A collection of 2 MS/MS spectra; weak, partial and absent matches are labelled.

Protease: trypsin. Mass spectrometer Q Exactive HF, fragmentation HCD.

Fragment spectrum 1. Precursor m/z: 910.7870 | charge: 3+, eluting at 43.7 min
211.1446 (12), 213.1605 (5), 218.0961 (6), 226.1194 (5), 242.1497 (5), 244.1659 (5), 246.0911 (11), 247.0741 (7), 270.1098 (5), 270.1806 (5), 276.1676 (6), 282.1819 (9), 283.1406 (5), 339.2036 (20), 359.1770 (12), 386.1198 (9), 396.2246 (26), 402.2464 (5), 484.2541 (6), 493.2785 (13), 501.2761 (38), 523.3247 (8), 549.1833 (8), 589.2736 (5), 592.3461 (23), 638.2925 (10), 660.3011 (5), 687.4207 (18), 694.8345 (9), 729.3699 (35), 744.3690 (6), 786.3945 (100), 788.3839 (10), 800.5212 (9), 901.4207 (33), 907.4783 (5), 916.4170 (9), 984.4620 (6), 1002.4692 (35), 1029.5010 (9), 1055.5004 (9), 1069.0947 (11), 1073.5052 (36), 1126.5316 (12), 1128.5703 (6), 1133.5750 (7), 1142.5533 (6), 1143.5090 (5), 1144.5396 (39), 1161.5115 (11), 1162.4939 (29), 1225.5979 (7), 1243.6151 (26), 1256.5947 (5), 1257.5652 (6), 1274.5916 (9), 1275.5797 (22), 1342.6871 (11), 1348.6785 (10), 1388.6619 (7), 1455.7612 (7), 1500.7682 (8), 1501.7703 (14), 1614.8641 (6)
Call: N(+0.98)MITGAAQMDGAILVVAATDGPMPQTR [0.70]; else another sequence or form [0.30]
Peak annotations: 213.1605 internal-LV | 226.1194 internal-PQ | 242.1497 internal-GAI | 247.0741 b2 | 270.1098 internal-DGP | 270.1806 internal-VVA | 276.1676 y2 | 484.2541 y4-NH3 | 501.2761 y4 | 589.2736 b6 | 660.3011 b7 | 729.3699 y6 | 786.3945 y7 | 901.4207 y8 | 984.4620 y9-H2O | 1002.4692 y9 | 1055.5004 y10-H2O | 1073.5052 y10 | 1126.5316 y11-H2O | 1144.5396 y11 | 1162.4939 b12 | 1225.5979 y12-H2O | 1243.6151 y12 | 1257.5652 b13-H2O | 1275.5797 b13 | 1342.6871 y13 | 1388.6619 b14 | 1455.7612 y14

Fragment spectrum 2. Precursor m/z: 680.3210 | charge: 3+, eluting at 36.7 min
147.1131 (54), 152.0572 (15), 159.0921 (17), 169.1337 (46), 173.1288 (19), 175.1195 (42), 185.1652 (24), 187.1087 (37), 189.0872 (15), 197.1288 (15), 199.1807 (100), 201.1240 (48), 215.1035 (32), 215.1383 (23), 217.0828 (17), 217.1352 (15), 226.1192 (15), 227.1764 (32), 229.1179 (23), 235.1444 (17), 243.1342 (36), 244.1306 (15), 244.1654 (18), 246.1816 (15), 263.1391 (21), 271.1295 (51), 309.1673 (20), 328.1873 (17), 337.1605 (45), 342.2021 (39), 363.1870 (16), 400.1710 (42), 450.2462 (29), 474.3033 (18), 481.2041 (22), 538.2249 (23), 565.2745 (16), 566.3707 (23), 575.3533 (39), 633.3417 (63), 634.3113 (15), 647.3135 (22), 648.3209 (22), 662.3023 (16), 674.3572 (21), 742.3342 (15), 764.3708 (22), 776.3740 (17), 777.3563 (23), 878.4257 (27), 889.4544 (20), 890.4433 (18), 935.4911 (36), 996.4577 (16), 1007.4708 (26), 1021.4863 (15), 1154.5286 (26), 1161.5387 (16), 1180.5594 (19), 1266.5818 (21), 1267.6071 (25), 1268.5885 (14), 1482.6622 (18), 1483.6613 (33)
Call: (+27.99)-EIELEDKFENMGAQMVK [0.90]
Modified residues: formylation on the N-terminus; Molecular formula: C87H139N21O31S2; Calculated monoisotopic mass: 2037.9387 Da; Error: +1.2 ppm; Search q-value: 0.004
Peak annotations: 147.1131 y1 | 243.1342 a2 | 246.1816 y2 | 271.1295 b2 | 400.1710 b3 | 633.3417 y6 | 764.3708 y7 | 878.4257 y8 | 1007.4708 y9 | 1154.5286 y10 | 1161.5387 b9